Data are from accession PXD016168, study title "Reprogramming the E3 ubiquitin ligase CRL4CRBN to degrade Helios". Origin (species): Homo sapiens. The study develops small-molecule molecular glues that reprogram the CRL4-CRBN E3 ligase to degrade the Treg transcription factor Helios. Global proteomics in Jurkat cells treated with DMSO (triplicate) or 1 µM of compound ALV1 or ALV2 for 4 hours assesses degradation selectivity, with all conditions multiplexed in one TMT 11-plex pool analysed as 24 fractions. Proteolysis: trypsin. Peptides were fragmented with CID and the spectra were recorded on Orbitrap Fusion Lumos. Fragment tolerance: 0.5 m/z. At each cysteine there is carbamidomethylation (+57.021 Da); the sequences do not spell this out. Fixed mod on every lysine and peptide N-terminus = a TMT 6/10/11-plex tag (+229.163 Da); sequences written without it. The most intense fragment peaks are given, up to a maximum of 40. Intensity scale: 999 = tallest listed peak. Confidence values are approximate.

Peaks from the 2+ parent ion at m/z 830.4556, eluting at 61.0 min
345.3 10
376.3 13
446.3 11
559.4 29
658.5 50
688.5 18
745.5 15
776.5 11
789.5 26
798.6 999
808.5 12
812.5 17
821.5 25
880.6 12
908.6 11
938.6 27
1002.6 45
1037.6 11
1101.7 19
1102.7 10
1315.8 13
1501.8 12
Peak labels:
m/z 376.3: y1
m/z 1002.6: y6
m/z 345.3: b1
m/z 446.3: b2
m/z 559.4: b3
m/z 658.5: b4
m/z 745.5: b5
m/z 908.6: b6
m/z 821.5: prec-H2O^2
Likeliest peptide: DTLVSYM(+15.99)QTK (90%)
Monoisotopic mass: 1658.8955 Da
Cleavages seen: 7 of 9
Protein: E3 ubiquitin-protein ligase RNF213 (RNF213, Q63HN8)
Position in protein: 5160-5169
Order not shown by the fragments: M7-T9